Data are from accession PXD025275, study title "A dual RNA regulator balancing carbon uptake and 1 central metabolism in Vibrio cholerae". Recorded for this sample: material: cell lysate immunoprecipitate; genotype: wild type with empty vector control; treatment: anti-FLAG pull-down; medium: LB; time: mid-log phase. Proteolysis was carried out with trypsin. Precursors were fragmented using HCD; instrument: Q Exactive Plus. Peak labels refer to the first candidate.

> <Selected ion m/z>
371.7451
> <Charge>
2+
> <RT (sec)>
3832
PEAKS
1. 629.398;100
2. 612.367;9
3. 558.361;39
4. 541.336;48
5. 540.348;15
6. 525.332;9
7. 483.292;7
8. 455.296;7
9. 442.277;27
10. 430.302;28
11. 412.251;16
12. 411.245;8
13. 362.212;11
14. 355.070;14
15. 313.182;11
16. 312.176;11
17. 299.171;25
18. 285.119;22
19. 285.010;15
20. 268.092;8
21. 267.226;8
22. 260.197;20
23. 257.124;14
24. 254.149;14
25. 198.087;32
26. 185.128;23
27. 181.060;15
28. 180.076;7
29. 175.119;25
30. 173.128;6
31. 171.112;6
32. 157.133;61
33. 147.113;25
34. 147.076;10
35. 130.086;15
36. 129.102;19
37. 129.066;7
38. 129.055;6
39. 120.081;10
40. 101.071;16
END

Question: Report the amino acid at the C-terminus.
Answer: Lysine (K)

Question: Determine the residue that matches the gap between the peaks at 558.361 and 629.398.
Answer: The distance between the peaks is 71.037, which fits the residue mass of alanine (A), 71.037.

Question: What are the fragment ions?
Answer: y1 +K at 147.113; y2 +I at 260.197; y4 +GL at 430.302; y5 +Q at 558.361; y6 +A at 629.398; b2 +LA at 185.128; b5 +QGL at 483.292; y1-H2O at 129.102; y1-NH3 at 130.086; y5-NH3 at 541.336; y6-NH3 at 612.367; a2 at 157.133; a5 at 455.296; GL internal at 171.112; AQG internal at 257.124; QGL internal at 299.171; Q immonium at 101.071

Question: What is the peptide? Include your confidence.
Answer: {"LAQGLIK": "95%"}

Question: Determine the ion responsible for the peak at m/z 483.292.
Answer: The peak at m/z 483.292 is assigned to b5, which represents the first 5 residues (LAQGL), charge 1+.

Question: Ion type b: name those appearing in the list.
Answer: b2 and b5.